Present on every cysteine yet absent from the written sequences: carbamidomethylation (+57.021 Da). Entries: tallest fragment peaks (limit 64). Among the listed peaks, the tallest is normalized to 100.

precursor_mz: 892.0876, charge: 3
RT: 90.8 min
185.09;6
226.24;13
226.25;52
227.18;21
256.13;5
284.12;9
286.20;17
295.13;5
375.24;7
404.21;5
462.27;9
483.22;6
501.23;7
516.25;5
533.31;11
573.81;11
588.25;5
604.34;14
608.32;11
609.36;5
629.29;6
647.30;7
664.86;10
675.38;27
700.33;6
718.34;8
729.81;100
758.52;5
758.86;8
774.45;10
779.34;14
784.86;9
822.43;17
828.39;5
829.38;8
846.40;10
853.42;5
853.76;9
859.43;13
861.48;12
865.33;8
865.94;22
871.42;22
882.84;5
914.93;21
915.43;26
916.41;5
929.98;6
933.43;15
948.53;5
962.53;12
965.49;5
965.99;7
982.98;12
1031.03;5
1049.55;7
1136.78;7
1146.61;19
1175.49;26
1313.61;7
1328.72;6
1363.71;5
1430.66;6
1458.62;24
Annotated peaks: 185.09 -> b2-H2O, 375.24 -> y3, 462.27 -> y4, 501.23 -> b5-H2O, 533.31 -> y5, 573.81 -> y12^2, 604.34 -> y6, 608.32 -> y13-H3PO4^2, 629.29 -> b6-H2O, 647.30 -> b6, 664.86 -> y14-H3PO4^2, 675.38 -> y7, 700.33 -> b7-H2O, 718.34 -> b7, 774.45 -> y8, 822.43 -> y17-H3PO4^2, 828.39 -> b8-H2O, 829.38 -> b8-NH3, 846.40 -> b8, 859.43 -> precursor-H3PO4^3, 861.48 -> y9, 865.94 -> y18-H3PO4^2, 871.42 -> y17^2, 914.93 -> y18^2, 915.43 -> b9-H2O, 916.41 -> b9-NH3, 929.98 -> y19-H3PO4^2, 933.43 -> b9, 962.53 -> y10, 965.49 -> y20-H3PO4^2, 965.99 -> y20-H3PO4^2 isotope, 1049.55 -> y11, 1146.61 -> y12, 1313.61 -> y13, 1328.72 -> y14-H3PO4, 1430.66 -> b14-H3PO4
Hits:
  TTNTTQAQSPSMLS[Phospho]PSTSVAAASSLR, confident
Mods: phosphorylation on S14
Molecular formula: C105H181N32O45PS
Calculated monoisotopic mass: 2673.2317 Da
Explained intensity: 50%
Cleavages seen: 15 of 25
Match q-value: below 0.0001
Measured neutral mass: 2673.241 Da

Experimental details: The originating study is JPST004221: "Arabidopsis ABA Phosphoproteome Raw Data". The sample analysed here came from Arabidopsis thaliana. The protease here was trypsin. MS instrument: Q Exactive | fragmentation: HCD.